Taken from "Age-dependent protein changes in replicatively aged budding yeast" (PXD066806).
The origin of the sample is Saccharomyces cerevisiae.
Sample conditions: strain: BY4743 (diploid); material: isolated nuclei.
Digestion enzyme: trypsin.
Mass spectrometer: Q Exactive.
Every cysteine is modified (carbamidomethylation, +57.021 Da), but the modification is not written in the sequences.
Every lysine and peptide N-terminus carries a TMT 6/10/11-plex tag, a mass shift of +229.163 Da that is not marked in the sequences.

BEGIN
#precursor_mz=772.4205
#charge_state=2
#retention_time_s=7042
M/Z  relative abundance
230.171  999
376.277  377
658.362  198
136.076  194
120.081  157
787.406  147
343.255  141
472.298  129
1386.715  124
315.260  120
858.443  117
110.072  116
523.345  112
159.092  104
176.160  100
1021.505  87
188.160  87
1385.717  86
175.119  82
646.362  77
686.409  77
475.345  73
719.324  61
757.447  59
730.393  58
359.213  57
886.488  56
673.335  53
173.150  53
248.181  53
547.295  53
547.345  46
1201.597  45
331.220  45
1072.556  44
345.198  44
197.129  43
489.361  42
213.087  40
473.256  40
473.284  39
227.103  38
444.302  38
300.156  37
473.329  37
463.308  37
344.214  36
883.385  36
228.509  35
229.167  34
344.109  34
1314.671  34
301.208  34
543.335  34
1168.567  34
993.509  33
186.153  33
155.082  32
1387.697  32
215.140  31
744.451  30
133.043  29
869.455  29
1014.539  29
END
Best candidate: LEADEAYFK
ID confidence: almost certain
PTMs: only the fixed ones
Elemental formula: C66[13C]8H112N12[15N]2O21
Matched intensity: 60%
Bonds covered: 8 of 8
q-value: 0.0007
Source protein: Fructose-bisphosphate aldolase (FBA1, P14540)
Location: 124-132
Observed mass: 1542.826 Da
Residues whose order the peaks leave open: none
Peak identities: 376.277 [y1] | 523.345 [y2] | 686.409 [y3] | 757.447 [y4] | 886.488 [y5] | 1072.556 [y7] | 1201.597 [y8] | 343.255 [b1] | 472.298 [b2] | 543.335 [b3] | 658.362 [b4] | 787.406 [b5] | 858.443 [b6] | 1021.505 [b7] | 1168.567 [b8] | 869.455 [y5-NH3] | 315.260 [a1] | 444.302 [a2] | 993.509 [a7] | 120.081 [F immonium] | 136.076 [Y immonium] | 230.171 [tag ion]